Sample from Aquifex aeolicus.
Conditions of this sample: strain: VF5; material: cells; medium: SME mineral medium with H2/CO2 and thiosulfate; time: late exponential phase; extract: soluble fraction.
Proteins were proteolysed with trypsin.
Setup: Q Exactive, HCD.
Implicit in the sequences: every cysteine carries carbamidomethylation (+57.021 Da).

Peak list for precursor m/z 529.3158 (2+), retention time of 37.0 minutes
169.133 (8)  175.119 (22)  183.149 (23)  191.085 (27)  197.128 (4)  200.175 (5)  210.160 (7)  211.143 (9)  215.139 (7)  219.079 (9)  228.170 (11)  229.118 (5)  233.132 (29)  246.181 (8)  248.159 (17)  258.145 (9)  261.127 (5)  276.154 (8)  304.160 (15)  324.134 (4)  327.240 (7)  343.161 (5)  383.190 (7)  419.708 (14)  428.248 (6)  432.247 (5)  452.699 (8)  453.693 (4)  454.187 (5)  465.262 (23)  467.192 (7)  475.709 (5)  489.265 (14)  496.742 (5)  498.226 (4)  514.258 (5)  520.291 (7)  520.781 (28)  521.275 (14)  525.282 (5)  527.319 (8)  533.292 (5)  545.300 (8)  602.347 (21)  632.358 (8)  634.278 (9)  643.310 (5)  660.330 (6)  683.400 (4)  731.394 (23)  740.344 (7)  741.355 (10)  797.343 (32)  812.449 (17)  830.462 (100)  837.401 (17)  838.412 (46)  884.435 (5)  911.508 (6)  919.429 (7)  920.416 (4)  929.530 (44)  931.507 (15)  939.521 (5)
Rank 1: KVVELGGVEK 99%
Modifications: none
Molecular formula: C47H84N12O15
Error: -0.8 ppm
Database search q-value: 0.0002
Protein match: Octoprenyl-diphosphate synthase (ispB, O67044)
Organism: Aquifex aeolicus
Assignments:
* 200.175 = a2
* 210.160 = b2-H2O
* 211.143 = b2-NH3
* 228.170 = b2
* 258.145 = y2-H2O
* 276.154 = y2
* 327.240 = b3
* 343.161 = internal GGVE
* 432.247 = y4
* 465.262 = y9^2
* 489.265 = y5
* 602.347 = y6
* 683.400 = b7
* 731.394 = y7
* 812.449 = y8-H2O
* 830.462 = y8
* 911.508 = b9
* 929.530 = y9
Probable co-eluting peptide: KGEIVGIDTK/2 at m/z 530.31, with y2 248.159, b4 428.248, b5 527.319, y5 533.292, y6 632.358, y9 931.507